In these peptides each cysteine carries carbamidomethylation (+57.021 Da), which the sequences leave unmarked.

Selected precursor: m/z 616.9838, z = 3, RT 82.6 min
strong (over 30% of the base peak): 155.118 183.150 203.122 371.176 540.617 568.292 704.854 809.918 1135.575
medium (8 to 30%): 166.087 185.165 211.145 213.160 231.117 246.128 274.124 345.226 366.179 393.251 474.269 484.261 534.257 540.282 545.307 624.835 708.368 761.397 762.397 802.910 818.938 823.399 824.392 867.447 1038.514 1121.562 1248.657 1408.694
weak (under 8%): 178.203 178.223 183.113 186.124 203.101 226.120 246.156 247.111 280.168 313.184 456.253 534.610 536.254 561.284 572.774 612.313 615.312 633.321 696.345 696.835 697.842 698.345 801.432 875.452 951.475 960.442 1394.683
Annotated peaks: y(2) +GR(me) at 246.156; y(3) +V at 345.226; y(4) +E at 474.269; y(5) +A at 545.307; y(6) +Y at 708.368; y(7) +D at 823.399; y(9) +SK at 1038.514; y(10) +P at 1135.575; y(10)++ at 568.292; y(11) +L at 1248.657; y(11)++ at 624.835; y(12) +C at 1408.694; y(12)++ at 704.854; y(13)++ +I at 761.397; y(14)++ +P at 809.918; y(14)+++ at 540.282; y(15)++ +M at 875.452; b(2) +VM at 231.117; y(4)-H2O at 456.253; a(2) at 203.122; internal PI-CO at 183.150; internal PI at 211.145; internal IC-CO at 246.128; internal IC at 274.124; internal PIC at 371.176; internal PICL at 484.261; y(14)+++ 13C at 540.617
Likeliest peptide: VMPICLPSKDYAEVGR(me)
Probability correct: 85%
Modified residues: methylation on R16 | Molecular formula: C81H133N21O24S2 | Cleavages seen: 13 of 15

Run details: Organism: Macaca mulatta. Conditions of this sample: material: depleted plasma; health: cortical injury of primary motor cortex; time: 14 days after injury (before second infusion). Digested with trypsin. Mass spectrometer Orbitrap Fusion Lumos, fragmentation HCD.